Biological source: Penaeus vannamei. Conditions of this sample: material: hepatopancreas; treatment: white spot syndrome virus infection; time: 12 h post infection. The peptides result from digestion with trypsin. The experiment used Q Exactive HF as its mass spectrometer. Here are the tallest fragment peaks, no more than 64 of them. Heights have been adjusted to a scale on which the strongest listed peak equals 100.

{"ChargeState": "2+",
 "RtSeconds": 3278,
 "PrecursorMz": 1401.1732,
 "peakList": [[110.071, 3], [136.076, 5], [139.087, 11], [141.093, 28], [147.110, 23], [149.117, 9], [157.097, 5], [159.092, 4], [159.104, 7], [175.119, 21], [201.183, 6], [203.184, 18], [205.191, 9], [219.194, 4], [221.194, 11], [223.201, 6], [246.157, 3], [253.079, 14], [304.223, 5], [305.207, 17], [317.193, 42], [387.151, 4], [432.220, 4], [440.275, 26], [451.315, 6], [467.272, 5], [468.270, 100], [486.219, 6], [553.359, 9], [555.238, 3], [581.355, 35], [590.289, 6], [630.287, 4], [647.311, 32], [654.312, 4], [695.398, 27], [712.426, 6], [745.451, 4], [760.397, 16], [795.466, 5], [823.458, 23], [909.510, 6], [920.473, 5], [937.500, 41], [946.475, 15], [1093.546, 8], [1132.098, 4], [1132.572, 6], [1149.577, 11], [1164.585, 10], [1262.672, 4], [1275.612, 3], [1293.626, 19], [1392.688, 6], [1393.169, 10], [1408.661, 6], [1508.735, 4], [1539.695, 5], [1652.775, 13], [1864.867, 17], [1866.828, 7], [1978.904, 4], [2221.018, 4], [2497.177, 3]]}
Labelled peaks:
175.119  y1
246.157  y2
317.193  y3
432.220  y4
590.289  y6
647.311  y7
760.397  y8
946.475  y9
1093.546  y10
1164.585  y11
1293.626  y12
1408.661  y13
1539.695  y14
1652.775  y15
1864.867  y17
1978.904  y18
2221.018  y20
468.270  b1
581.355  b2
695.398  b3
823.458  b4
937.500  b5
1149.577  b7
1262.672  b8
1508.735  b10
630.287  y7-NH3
1275.612  y12-H2O
920.473  b5-NH3
1132.572  b7-NH3
440.275  a1
553.359  a2
795.466  a4
909.510  a5
136.076  imm(Y)
159.092  imm(W)
Putative peptide: (itraq8)-YINQNPDLMDEAFWIGGTDAAR (near certain, 99%)
Modified residues: an iTRAQ 8-plex tag on the N-terminus
Calculated mass: 2800.3433 Da
Precursor mass error: -4.1 ppm
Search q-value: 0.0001
Precursor neutral mass: 2800.332 Da
Residues the ladder does not order: P6-D7, G17-T18